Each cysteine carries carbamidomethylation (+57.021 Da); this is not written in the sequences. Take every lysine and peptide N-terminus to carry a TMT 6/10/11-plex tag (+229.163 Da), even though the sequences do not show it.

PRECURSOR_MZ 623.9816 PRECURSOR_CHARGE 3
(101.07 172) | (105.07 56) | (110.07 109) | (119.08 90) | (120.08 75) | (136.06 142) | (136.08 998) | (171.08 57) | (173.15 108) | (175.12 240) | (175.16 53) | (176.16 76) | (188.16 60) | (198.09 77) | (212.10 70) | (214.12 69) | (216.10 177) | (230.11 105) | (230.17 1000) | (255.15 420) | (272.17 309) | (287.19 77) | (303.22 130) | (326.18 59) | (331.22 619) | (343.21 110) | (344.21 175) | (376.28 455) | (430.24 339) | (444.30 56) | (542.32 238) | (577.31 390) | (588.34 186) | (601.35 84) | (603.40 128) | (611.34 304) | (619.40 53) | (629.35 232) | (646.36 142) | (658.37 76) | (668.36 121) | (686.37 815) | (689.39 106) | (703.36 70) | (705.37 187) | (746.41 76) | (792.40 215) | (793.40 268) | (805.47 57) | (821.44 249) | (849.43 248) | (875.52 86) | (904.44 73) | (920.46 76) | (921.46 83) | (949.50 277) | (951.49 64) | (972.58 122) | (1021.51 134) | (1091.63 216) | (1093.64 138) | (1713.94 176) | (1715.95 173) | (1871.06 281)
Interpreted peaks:
230.17: cleaved tag
136.08: imm. Y
686.37: b(5)
331.22: b(1)
255.15: y(2)-NH3
577.31: y(5)
430.24: y(4)
272.17: y(2)
611.34: b(4)-H2O
821.44: a(6)
849.43: b(6)
175.12: y(1)
542.32: b(3)
629.35: b(4)
792.40: y(7)
705.37: y(6)
216.10: internal QS
101.07: imm. Q
1021.51: y(9)
303.22: a(1)
668.36: b(5)-H2O
343.21: y(3)
230.11: internal TQ
601.35: a(4)
921.46: y(8) 13C
198.09: internal QS-H2O
658.37: a(5)
920.46: y(8)
120.08: imm. F
212.10: internal PN
326.18: y(3)-NH3
Matches: {"TPNSGYTQSQFSAPR": "99%"}
Modified residues: only the fixed ones
Theoretical neutral mass: 1868.9220 Da
Explained intensity: 66%
Bonds covered: 13 of 14
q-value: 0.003
Protein match: Caprin-1 (CAPRIN1, Q14444)
Precursor neutral mass: 1868.923 Da
Peptide ends: one end was not made by the enzyme

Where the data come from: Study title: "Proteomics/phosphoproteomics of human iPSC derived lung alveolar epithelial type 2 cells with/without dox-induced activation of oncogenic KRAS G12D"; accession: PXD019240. Sample origin: Homo sapiens. Conditions of this sample: strain: iPSC line with NKX2-1 GFP and SFTPC tdTomato reporters; material: iPSC-derived alveolar epithelial type 2 cells; genotype: doxycycline-inducible KRAS G12D in AAVS1; extract: whole proteome; tmt mix: doxycycline vs vehicle. The peptides result from digestion with trypsin. Spectra from Q Exactive HF-X. Fragments with a clear isotope pattern were recalculated as singly charged ions.